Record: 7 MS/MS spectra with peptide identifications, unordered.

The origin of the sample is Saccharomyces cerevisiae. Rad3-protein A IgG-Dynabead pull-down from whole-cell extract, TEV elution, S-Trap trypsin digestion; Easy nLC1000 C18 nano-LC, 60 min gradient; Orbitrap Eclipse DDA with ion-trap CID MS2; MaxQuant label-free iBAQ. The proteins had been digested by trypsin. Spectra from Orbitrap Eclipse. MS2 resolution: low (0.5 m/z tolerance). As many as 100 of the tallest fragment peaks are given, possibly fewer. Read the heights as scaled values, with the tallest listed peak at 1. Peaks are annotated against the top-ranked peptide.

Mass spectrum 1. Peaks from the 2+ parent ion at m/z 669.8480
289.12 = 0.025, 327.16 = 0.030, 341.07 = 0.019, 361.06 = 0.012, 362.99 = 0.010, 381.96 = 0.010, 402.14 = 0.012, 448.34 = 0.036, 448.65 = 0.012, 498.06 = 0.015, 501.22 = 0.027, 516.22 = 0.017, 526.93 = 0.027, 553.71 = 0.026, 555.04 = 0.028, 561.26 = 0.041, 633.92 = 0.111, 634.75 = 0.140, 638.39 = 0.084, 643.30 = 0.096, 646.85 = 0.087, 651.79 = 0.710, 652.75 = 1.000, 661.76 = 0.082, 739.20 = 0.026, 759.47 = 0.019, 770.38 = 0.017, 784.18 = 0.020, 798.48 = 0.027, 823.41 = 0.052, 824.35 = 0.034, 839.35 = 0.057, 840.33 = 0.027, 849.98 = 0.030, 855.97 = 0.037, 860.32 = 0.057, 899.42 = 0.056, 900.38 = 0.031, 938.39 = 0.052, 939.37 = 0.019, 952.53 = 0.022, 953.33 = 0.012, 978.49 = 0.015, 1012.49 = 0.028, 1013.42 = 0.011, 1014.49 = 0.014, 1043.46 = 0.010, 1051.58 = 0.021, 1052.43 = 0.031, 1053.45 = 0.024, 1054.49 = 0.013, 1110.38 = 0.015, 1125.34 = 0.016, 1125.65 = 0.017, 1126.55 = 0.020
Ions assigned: 448.34 y4 | 561.26 y5 +L | 823.41 y7 +YV | 952.53 y8 +E | 643.30 y6-NH3 | 661.76 precursor-NH3++ | 824.35 y7 isotope
Candidate sequences:
  LDGTEYVLSSVR (confidence 0.90)
Elemental formula: C58H95N15O21; Theoretical neutral mass: 1337.6827 Da; Protein: Mediator of RNA polymerase II transcription subunit 6 (MED6, P38782); Stretches of unproven order: L1-T4, Y6-V7, S9-R12

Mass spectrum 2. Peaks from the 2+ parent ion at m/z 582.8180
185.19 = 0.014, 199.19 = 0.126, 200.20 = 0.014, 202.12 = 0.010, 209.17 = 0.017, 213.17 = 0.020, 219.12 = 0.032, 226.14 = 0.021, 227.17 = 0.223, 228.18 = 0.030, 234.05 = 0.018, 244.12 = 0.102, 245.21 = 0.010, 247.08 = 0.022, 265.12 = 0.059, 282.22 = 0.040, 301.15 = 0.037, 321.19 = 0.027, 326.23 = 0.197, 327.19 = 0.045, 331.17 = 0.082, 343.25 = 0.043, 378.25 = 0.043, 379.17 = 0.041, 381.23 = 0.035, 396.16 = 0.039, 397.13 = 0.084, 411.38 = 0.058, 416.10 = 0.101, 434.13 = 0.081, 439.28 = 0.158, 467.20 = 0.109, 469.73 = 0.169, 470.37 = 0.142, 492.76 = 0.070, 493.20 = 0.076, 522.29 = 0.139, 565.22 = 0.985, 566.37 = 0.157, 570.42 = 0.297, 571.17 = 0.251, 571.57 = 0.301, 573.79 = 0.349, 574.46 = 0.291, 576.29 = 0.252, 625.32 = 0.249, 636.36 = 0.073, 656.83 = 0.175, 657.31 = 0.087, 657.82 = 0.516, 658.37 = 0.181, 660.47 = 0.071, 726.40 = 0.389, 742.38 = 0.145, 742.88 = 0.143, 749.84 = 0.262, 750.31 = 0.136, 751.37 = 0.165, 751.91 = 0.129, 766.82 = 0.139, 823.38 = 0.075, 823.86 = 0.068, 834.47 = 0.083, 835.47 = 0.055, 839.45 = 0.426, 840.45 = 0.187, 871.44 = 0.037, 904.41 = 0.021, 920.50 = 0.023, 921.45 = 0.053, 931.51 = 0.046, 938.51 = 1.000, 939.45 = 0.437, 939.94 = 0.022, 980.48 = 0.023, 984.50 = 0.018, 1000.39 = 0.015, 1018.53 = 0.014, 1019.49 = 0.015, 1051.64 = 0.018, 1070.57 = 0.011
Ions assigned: 321.19 y3 +SSK | 378.25 y4 +G | 522.29 y6 +GS | 625.32 y7 +C | 726.40 y8 +T | 839.45 y9 +L | 938.51 y10 +V | 469.73 y10++ | 227.17 b2 +LL | 326.23 b3 +V | 439.28 b4 +L | 931.51 b10 | 1018.53 b11 +S | 920.50 y10-H2O | 921.45 y10-NH3 | 209.17 b2-H2O | 199.19 a2 | 411.38 a4 | 573.79 precursor-H2O++ | 840.45 y9 isotope | 939.45 y10 isotope
Candidate sequences:
  LLVLTCGSGSSK (confidence 0.90)
Protein: General transcription and DNA repair factor IIH subunit TFB4 (TFB4, Q12004)

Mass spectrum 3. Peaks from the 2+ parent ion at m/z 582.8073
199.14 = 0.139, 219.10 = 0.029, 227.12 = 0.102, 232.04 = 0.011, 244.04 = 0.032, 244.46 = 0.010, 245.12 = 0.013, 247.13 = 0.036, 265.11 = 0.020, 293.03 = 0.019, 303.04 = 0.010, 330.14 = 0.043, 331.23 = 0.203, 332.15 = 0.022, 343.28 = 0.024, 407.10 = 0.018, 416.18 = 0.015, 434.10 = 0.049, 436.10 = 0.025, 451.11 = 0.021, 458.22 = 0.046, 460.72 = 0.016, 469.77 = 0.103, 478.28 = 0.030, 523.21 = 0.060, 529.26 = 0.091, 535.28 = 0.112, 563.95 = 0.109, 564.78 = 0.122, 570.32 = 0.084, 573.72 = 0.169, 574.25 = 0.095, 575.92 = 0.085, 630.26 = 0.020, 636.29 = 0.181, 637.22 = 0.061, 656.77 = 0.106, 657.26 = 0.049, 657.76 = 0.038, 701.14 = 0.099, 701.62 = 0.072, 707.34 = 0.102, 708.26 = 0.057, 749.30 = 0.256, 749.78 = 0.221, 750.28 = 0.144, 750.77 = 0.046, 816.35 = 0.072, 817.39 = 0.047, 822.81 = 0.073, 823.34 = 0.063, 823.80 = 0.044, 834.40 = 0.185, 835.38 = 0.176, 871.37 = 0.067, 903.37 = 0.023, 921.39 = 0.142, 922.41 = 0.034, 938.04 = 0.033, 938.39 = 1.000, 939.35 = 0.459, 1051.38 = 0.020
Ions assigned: 244.04 y2 +PK | 331.23 y3 +S | 478.28 y4 +F | 535.28 y5 +G | 636.29 y6 +T | 707.34 y7 +A | 835.38 y8 +Q | 938.39 y9 +C | 469.77 y9++ | 227.12 b2 +LI | 330.14 b3 +C | 458.22 b4 +Q | 529.26 b5 +A | 630.26 b6 +T | 834.40 b8 +GF | 921.39 b9 +S | 816.35 b8-H2O | 903.37 b9-H2O | 199.14 a2 | 573.72 precursor-H2O++ | 637.22 y6 isotope | 708.26 y7 isotope | 922.41 b9 isotope | 939.35 y9 isotope
Candidate sequences:
  LICQATGFSPK (confidence 0.90)

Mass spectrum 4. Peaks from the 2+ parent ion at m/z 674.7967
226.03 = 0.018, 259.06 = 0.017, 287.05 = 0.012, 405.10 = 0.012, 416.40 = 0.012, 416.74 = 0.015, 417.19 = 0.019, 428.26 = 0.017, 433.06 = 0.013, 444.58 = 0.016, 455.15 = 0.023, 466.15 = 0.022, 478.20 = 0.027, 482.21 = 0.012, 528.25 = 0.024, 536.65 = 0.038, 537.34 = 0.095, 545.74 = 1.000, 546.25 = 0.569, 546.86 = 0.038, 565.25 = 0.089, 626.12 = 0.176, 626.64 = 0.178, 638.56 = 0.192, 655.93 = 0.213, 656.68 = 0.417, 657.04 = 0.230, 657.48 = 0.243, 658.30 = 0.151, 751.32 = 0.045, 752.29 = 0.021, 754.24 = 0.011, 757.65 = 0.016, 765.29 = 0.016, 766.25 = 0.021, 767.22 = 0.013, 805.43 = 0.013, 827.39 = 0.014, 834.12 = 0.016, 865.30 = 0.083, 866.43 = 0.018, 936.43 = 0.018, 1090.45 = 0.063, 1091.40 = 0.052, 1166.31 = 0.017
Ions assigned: 478.20 y4 | 565.25 y5 +S | 751.32 y7 +DA | 865.30 y8 +N | 1090.45 y10 +PQ | 545.74 y10++ | 536.65 y10-H2O++ | 466.15 b4-H2O | 766.25 b7-H2O | 752.29 y7 isotope | 866.43 y8 isotope | 1091.40 y10 isotope
Candidate sequences:
  EEPQNDASTTEK (confidence 0.90)
Elemental formula: C53H85N15O26; Theoretical neutral mass: 1347.5790 Da; Protein: Cyclin CCL1 (CCL1, P37366); Stretches of unproven order: P3-Q4, D6-A7, T9-K12

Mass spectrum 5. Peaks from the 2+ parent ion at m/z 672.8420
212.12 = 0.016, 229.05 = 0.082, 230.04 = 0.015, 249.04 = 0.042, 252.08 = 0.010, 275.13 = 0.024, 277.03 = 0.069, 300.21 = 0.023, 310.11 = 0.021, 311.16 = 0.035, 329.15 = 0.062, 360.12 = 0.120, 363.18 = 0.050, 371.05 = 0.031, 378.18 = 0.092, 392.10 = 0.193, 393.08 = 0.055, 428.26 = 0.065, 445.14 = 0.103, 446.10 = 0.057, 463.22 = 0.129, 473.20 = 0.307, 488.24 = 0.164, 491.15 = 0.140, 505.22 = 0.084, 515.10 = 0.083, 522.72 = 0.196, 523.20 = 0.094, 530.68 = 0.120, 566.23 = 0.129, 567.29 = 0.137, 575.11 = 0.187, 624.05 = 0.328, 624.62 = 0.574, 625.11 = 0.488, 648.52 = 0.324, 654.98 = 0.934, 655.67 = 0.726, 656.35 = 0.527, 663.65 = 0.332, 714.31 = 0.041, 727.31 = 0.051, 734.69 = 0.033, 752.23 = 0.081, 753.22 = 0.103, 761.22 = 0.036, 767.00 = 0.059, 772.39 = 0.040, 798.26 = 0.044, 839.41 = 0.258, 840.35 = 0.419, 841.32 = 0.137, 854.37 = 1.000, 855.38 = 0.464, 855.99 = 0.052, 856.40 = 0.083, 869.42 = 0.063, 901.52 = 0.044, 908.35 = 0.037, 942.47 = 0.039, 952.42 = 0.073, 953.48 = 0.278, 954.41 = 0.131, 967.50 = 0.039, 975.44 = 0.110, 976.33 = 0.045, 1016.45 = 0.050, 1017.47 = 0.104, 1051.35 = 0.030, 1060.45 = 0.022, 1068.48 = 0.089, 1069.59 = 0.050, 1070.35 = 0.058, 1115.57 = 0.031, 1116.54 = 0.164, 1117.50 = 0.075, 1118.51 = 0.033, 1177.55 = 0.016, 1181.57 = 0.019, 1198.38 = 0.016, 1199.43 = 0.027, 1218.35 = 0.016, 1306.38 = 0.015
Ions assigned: 329.15 y3 +PGR | 854.37 y8 | 967.50 y9 +I | 1068.48 y10 +T | 277.03 b2 +FE | 378.18 b3 +T | 491.15 b4 +I | 772.39 b7 +PLA | 901.52 b8 +E | 1016.45 b9 +D | 311.16 y3-H2O | 360.12 b3-H2O | 473.20 b4-H2O | 249.04 a2 | 463.22 a4 | 663.65 precursor-H2O++ | 855.38 y8 isotope | 1069.59 y10 isotope
Candidate sequences:
  FETIPLAEDPGR (confidence 0.95)
Elemental formula: C60H93N15O20; Theoretical neutral mass: 1343.6721 Da; Protein: Autophagy-related protein 11 (ATG11, Q12527); Stretches of unproven order: F1-E2, P5-A7, P10-R12

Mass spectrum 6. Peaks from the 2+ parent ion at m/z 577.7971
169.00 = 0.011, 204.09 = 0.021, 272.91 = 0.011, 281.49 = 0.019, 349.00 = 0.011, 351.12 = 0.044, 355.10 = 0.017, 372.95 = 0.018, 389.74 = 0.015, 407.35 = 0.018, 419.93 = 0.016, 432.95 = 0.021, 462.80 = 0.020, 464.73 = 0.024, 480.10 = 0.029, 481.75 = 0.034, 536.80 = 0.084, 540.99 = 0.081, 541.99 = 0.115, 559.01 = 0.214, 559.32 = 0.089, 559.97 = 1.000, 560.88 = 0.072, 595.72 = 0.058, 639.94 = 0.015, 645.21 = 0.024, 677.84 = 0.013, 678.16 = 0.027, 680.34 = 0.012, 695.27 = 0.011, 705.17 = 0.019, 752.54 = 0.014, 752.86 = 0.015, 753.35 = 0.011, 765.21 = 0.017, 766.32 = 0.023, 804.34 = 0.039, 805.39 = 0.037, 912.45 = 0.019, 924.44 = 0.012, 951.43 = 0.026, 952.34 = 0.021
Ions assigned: 204.09 y2 +GK | 351.12 y3 +F | 804.34 b6 | 951.43 b7 +F
Candidate sequences:
  (ac)-SLFEWVFGK (confidence 0.90)
Elemental formula: C58H79N11O14; Theoretical neutral mass: 1153.5808 Da; Protein: DOA4-independent degradation protein 4 (DID4, P36108); Stretches of unproven order: S1-V6, G8-K9

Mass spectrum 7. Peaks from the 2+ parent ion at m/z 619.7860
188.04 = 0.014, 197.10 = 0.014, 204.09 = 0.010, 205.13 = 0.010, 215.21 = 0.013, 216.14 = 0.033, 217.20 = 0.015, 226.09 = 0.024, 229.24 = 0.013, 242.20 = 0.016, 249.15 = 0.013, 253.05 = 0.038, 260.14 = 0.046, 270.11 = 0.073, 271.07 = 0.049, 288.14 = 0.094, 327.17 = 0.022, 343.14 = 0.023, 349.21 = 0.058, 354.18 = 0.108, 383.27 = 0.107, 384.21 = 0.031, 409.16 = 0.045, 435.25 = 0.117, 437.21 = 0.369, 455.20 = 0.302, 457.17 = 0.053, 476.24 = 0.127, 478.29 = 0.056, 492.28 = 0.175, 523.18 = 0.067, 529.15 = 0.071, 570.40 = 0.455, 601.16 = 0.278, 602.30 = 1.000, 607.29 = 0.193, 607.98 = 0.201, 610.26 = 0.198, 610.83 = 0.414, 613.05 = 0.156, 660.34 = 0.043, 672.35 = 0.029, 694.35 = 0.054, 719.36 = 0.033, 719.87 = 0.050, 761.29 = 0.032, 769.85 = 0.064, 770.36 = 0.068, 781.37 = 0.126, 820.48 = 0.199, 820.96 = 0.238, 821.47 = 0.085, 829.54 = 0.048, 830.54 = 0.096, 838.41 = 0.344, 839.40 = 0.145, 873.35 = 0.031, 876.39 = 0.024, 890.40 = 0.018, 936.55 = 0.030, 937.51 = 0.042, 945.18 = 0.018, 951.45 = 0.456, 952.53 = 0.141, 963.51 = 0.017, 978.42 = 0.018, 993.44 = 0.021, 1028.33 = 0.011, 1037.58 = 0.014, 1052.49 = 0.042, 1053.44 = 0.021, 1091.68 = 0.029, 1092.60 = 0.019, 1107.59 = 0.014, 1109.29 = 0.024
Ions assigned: 349.21 y3 +SSR | 478.29 y4 +E | 694.35 y6 +DT | 781.37 y7 +S | 838.41 y8 +G | 951.45 y9 +I | 476.24 y9++ | 1052.49 y10 +T | 288.14 b2 +WT | 660.34 b6 | 761.29 b7 +T | 890.40 b8 +E | 820.48 y8-H2O | 270.11 b2-H2O | 383.27 b3-H2O | 260.14 a2 | 610.83 precursor-H2O++ | 384.21 b3-H2O isotope | 839.40 y8 isotope | 952.53 y9 isotope | 1053.44 y10 isotope
Candidate sequences:
  WTIGSDTESSR (confidence 0.99)
Elemental formula: C51H79N15O21; Theoretical neutral mass: 1237.5575 Da; Protein: Putative ATP-dependent RNA helicase ECM32 (ECM32, P32644); Stretches of unproven order: S9-R11